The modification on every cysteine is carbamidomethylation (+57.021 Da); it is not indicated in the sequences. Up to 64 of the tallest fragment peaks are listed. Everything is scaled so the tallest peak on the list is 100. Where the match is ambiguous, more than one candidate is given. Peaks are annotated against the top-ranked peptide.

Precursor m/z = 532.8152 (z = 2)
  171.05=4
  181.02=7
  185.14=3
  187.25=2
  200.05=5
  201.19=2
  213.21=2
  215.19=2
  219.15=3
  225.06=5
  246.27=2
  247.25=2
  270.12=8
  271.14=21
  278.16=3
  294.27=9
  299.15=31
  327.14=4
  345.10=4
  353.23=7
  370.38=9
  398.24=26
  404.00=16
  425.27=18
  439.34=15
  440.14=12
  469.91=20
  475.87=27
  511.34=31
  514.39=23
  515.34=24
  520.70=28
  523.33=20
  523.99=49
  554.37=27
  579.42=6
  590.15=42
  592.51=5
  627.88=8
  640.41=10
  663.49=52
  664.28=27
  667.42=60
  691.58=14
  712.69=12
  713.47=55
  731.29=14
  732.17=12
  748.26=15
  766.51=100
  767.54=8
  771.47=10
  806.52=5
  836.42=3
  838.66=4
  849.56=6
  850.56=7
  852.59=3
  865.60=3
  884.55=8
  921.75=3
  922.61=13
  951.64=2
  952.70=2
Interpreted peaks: y6 766.51; y5 667.42; p-H2O 2+ 523.99; b4 299.15; b6 511.34; y4 554.37; b5 398.24; a4 271.14; y3 425.27; y8 922.61; b8 771.47; b7 640.41; y2 294.27; b9 884.55; y6 iso1 767.54; y1 181.02; b3 200.05; y7 865.60
Top candidate: AAGVVLEMIR(+6.02)
Assignment confidence: 99%
Chemical formula: C40[13C]6H83N13O13S
Precursor error: +0.3 ppm
Share of listed intensity explained: 45%
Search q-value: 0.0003
Source protein: RuvB-like 2 (RUVBL2, Q9Y230)
Organism: Homo sapiens
Observed mass: 1063.616 Da
Residues the ladder does not order: none

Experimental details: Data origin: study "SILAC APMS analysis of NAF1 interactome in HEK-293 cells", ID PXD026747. The sample is from Homo sapiens. Recorded for this sample: strain: Flp-In T-REx 293; material: cells; time: 3 h induction. Proteolytic enzyme: trypsin. Which instrument? LTQ Orbitrap Elite. Fragment masses are of low resolution, good to about 0.5 m/z.